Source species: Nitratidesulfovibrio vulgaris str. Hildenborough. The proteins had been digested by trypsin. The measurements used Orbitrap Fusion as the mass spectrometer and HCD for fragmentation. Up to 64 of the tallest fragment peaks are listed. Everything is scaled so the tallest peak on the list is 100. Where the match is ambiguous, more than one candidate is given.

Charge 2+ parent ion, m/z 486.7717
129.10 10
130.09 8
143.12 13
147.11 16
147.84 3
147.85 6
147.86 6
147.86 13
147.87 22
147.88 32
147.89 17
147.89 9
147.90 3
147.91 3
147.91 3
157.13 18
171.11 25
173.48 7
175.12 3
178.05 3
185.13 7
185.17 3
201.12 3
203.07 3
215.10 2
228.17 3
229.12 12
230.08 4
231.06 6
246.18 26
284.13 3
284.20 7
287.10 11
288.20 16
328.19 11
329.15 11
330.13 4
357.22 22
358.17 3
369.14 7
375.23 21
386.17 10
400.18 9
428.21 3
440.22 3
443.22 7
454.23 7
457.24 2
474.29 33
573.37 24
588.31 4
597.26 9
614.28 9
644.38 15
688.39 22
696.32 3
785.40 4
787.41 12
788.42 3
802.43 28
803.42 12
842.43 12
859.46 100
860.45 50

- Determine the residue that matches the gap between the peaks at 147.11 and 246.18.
  Gap 99.07: valine (V), residue mass 99.07.

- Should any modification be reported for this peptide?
  No.

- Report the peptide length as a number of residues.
  Its length is 9 residues.

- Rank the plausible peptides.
  IGNDVVEVK
Assignment confidence: 99%

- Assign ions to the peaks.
  y1-H2O at 129.10 | y1-NH3 at 130.09 | a2 at 143.12 | y1 at 147.11 | b2 at 171.11 | int(VE-CO) at 201.12 | int(DV) at 215.10 | y2-H2O at 228.17 | int(VE) at 229.12 | int(ND) at 230.08 | y2 at 246.18 | int(GND) at 287.10 | int(VVE) at 328.19 | int(NDV) at 329.15 | y3-H2O at 357.22 | y3 at 375.23 | int(GNDV) at 386.17 | b4 at 400.18 | int(NDVV) at 428.21 | int(DVVE) at 443.22 | y4 at 474.29 | y5 at 573.37 | y6 at 688.39 | y7-NH3 at 785.40 | y7 at 802.43 | y8-NH3 at 842.43 | y8 at 859.46

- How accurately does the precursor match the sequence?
  Calculated m/z 486.7717 implies an error of +0.1 ppm.

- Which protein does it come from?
  Large ribosomal subunit protein uL6 (rplF, Q72CG5), residues 19 to 27.

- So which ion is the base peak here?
  The ion y8 gives the peak at m/z 859.46; it corresponds to the last 8 residues (GNDVVEVK), charge 1+.